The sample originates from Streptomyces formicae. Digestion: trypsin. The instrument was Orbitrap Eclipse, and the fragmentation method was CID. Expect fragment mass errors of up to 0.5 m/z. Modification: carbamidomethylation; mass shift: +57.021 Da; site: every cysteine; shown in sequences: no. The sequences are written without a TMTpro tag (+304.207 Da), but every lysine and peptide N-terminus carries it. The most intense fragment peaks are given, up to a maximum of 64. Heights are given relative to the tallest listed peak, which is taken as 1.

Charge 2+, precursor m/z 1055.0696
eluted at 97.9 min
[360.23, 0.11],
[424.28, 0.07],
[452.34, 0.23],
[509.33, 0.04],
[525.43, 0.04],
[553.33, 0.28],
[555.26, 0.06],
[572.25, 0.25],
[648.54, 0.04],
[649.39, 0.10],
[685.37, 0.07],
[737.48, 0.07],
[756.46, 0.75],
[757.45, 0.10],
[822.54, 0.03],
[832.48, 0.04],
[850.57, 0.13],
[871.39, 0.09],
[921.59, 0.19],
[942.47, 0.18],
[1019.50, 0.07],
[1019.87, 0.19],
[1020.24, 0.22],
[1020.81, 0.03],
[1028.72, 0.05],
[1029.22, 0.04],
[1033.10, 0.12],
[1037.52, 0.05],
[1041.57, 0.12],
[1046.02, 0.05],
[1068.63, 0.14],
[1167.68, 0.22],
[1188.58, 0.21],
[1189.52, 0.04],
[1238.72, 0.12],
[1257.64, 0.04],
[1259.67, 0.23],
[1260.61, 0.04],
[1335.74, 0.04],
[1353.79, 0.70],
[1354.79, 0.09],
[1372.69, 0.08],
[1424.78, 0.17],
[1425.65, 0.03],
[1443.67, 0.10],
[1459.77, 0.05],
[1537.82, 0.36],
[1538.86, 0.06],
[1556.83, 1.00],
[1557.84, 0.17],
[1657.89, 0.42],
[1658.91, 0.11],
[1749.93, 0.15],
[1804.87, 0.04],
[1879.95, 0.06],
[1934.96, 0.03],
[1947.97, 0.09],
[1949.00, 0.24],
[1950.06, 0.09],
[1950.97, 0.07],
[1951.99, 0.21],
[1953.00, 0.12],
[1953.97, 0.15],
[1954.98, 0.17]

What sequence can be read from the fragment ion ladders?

The precursor ion at m/z 1055.0696 carries charge 2+, so its neutral mass is 2108.125 Da.

Beginning at water plus a proton (19.018), read the y ions from the C-terminus:
y ion 360.23: +341.21 = a stretch that the mass alone does not identify
y ion 572.25: +212.02 = perhaps D + P, or L/I + V (order unknown)
y ion 685.37: +113.12 = L/I
y ion 756.46: +71.09 = A
y ion 871.39: +114.93 = D
y ion 942.47: +71.08 = A
y ion 1041.57: +99.10 = V
y ion 1188.58: +147.01 = F
y ion 1259.67: +71.09 = A
y ion 1372.69: +113.02 = L/I
y ion 1459.77: +87.08 = S
y ion 1556.83: +97.06 = P
y ion 1657.89: +101.06 = T
Last y ion to MH+: 451.24 = F with the terminal +304.21

b series, N-terminal residue first, counted from a proton (1.007):
b1 452.34: +451.33 = F with the terminal +304.21
b2 553.33: +100.99 = T
b4 737.48: +184.15 = perhaps A + L/I, or P + S (order unknown)
b5 850.57: +113.09 = L/I
b6 921.59: +71.02 = A
b7 1068.63: +147.04 = F
b8 1167.68: +99.05 = V
b9 1238.72: +71.04 = A
b10 1353.79: +115.07 = D
b11 1424.78: +70.99 = A
b12 1537.82: +113.04 = L/I
b14 1749.93: +212.11 = perhaps D + P, or L/I + V (order unknown)
b16 1934.96: +185.03 = perhaps A + N, or G + Q (order unknown)
Subtracting water and the last b ion from MH+: 156.16 = R

These steps get as far as FTPSLAFVADAL(212.11 Da)(185.03 Da)R, leaving the gaps open. Any L could be I.

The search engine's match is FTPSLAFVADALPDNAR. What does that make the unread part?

PD accounts for the 212.11 gap (calc. 212.080).
NA accounts for the 185.03 gap (calc. 185.080).
Total: 2108.123 Da calculated, 2108.125 Da from the precursor.

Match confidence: firm
Interpreted peaks: y15+ (1556.83) | y7+ (756.46) | b10+ (1353.79) | y16+ (1657.89) | b12+ (1537.82) | b2+ (553.33) | y5+ (572.25) | b1+ (452.34) | y12+ (1259.67) | b8+ (1167.68) | y11+ (1188.58) | b6+ (921.59) | y9+ (942.47) | b11+ (1424.78) | y15+ iso1 (1557.84) | b14+ (1749.93) | b7+ (1068.63) | b5+ (850.57) | y10+ (1041.57) | b9+ (1238.72) | y16+ iso1 (1658.91) | y3+ (360.23) | y7+ iso1 (757.45) | y8+ (871.39) | b10+ iso1 (1354.79) | y13+ (1372.69) | b4+ (737.48) | y6+ (685.37) | a1+ (424.28) | y5-NH3+ (555.26) | y14+ (1459.77) | parent-H2O++ (1046.02) | b10-H2O+ (1335.74) | b5-H2O+ (832.48) | a2+ (525.43) | y12+ iso1 (1260.61) | y11+ iso1 (1189.52) | a5+ (822.54) | b16+ (1934.96) | b11+ iso1 (1425.65)